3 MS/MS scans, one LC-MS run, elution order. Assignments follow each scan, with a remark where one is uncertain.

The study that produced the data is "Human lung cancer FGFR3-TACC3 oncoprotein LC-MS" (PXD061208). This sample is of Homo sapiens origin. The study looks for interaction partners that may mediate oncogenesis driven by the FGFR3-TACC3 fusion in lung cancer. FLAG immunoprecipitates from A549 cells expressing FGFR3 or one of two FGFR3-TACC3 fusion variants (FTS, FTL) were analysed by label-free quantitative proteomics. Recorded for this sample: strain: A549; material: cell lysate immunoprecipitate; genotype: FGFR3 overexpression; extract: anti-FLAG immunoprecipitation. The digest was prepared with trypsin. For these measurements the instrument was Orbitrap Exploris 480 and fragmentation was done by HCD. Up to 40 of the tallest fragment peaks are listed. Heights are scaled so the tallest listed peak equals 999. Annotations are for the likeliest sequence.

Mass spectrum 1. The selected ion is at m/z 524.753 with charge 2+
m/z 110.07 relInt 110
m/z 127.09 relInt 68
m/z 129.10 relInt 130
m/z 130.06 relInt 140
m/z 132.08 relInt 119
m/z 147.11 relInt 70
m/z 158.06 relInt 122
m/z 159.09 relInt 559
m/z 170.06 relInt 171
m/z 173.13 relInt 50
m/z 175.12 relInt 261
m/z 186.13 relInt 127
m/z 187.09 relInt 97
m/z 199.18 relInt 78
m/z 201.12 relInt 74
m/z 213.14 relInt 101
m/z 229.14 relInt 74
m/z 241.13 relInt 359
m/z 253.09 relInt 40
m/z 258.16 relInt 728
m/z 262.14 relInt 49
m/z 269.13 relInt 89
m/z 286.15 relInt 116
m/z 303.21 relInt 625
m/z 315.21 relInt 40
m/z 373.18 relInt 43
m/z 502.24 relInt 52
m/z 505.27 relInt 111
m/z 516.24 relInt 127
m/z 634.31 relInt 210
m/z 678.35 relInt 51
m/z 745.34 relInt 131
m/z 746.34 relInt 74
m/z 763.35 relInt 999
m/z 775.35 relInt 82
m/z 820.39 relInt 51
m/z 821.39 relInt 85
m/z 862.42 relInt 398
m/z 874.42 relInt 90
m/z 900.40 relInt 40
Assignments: y1 +R 175.12, y2 +K 303.21, y4 +SD 505.27, y5 +E 634.31, y6 +E 763.35, y7 +V 862.42, b2 +WV 286.15, y6-H2O 745.34, y6-H2O²⁺ 373.18, a2 258.16, precursor-NH3²⁺ 516.24, immonium W 159.09
Call: WVEESDKR, probability 99%
From protein: ATP-dependent RNA helicase DDX3X (DDX3X, O00571) | Protein positions: 421-428 | Peptide ends: one end was not made by the enzyme

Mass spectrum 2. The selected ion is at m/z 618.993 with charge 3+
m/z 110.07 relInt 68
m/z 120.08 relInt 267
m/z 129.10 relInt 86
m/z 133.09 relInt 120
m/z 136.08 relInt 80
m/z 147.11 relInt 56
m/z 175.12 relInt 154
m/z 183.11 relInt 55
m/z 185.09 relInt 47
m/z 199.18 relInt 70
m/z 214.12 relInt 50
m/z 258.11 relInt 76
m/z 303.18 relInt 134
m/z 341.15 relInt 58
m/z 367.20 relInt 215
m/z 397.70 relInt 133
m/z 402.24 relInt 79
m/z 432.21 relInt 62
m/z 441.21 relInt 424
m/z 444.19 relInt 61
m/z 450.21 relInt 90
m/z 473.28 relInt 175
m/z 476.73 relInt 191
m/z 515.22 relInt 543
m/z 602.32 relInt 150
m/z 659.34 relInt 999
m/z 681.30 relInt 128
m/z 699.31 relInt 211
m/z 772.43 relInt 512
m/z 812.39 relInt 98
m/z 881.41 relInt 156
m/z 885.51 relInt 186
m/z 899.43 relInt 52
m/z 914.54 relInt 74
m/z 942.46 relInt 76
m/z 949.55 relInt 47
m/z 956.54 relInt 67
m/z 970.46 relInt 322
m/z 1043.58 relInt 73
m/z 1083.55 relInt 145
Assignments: y1 +R 175.12, y3 +GA 303.18, y4 +V 402.24, y5 +A 473.28, y6 +E 602.32, y7 +G 659.34, y8 +I 772.43, y9 +L 885.51, y10 +A 956.54, y11 +S 1043.58, b4 444.19, b5 +A 515.22, b7 +PS 699.31, b8 +L 812.39, b9 +S 899.43, b10 +A 970.46, b11 +L 1083.55, b7-H2O 681.30, b9-H2O 881.41, a10 942.46, PS internal 185.09
Call: M[+15.9949]S[-18.0106]QVAPSLSALIGEAVGAR, probability 85%; or something else, probability 15%
From protein: Nucleolar protein 56 (NOP56, O00567) | Protein positions: 289-307

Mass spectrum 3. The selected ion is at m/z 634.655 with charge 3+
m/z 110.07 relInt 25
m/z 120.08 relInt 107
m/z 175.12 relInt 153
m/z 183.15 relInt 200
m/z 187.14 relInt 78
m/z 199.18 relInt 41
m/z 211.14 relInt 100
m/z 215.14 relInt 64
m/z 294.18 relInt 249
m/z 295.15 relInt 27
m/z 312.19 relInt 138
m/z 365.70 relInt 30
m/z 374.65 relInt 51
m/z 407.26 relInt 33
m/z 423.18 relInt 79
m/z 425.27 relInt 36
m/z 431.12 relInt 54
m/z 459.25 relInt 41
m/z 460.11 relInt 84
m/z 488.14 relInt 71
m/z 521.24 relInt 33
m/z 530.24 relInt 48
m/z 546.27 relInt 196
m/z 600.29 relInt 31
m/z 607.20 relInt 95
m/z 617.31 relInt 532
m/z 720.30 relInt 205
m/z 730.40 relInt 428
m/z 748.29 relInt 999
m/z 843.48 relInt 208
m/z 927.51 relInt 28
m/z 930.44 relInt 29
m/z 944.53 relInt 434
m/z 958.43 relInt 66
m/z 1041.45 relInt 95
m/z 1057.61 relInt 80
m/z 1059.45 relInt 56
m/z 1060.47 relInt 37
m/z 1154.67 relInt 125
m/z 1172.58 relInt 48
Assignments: y1 +R 175.12, y3 +FH 459.25, y4 +S 546.27, y5 +A 617.31, y6 +I 730.40, y6²⁺ 365.70, y7 +L 843.48, y8 +T 944.53, y9 +I 1057.61, y10 +P 1154.67, b4 431.12, b5 +G 488.14, b7 +FL 748.29, b9 +PI 958.43, y2-NH3 295.15, y5-NH3 600.29, y8-NH3 927.51, a7 720.30, a9 930.44, LP-CO internal 183.15, IT-CO internal 187.14, LP internal 211.14, IT internal 215.14, PIT-H2O internal 294.18, PIT internal 312.19, LPIT internal 425.27, immonium H 110.07, immonium F 120.08
Call: M[+15.9949]D[-18.0106]ADGFLPITLIASFHR, probability 45%; or M[+15.9949]DAD[-18.0106]GFLPITLIASFHR, probability 45%
The site of the modification is ambiguous.
From protein: La-related protein 1 (LARP1, Q6PKG0) | Protein positions: 430-446